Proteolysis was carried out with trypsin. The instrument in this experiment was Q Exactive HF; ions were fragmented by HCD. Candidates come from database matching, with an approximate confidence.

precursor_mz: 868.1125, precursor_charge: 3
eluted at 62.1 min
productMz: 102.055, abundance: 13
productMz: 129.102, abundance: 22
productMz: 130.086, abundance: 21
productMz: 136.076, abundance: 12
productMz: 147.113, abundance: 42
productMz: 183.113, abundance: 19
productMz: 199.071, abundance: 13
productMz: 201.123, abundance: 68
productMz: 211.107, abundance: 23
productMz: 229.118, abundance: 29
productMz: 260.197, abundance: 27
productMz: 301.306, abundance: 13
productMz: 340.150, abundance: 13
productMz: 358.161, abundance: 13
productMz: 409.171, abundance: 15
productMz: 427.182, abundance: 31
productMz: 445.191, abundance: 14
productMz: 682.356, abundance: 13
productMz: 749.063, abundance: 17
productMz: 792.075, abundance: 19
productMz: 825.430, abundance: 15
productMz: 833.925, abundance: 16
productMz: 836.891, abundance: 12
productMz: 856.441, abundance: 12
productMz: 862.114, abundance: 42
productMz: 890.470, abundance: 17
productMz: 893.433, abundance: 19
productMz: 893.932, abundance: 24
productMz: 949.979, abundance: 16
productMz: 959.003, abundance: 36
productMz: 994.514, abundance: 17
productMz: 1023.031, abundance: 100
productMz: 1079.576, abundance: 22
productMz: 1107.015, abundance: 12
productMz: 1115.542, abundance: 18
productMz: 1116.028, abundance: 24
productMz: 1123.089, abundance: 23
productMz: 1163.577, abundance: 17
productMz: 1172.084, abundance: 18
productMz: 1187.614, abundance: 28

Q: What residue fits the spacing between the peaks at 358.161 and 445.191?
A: Difference 87.030, in line with serine (S) (residue mass 87.032).

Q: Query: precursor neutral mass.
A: Result 2601.316 Da; calc: (m/z − 1.00728) × 3.

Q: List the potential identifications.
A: EVESIGAHLNAYSTREHTAYLIK
Confidence: 0.99

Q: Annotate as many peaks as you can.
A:
- a1, 102.055
- y1-18, 129.102
- y1-17, 130.086
- immonium Y, 136.076
- y1, 147.113
- a2, 201.123
- b2-18, 211.107
- b2, 229.118
- y2, 260.197
- b3-18, 340.150
- b3, 358.161
- b4-18, 427.182
- b4, 445.191
- y20(3+), 749.063
- y21(3+), 792.075
- y14(2+), 833.925
- p-18(3+), 862.114
- y15(2+), 890.470
- y16(2+), 959.003
- y17(2+), 994.514
- y18(2+), 1023.031
- y19(2+), 1079.576
- b20-17(2+), 1107.015
- b20(2+), 1115.542
- y20(2+), 1123.089
- b21(2+), 1172.084
- y21(2+), 1187.614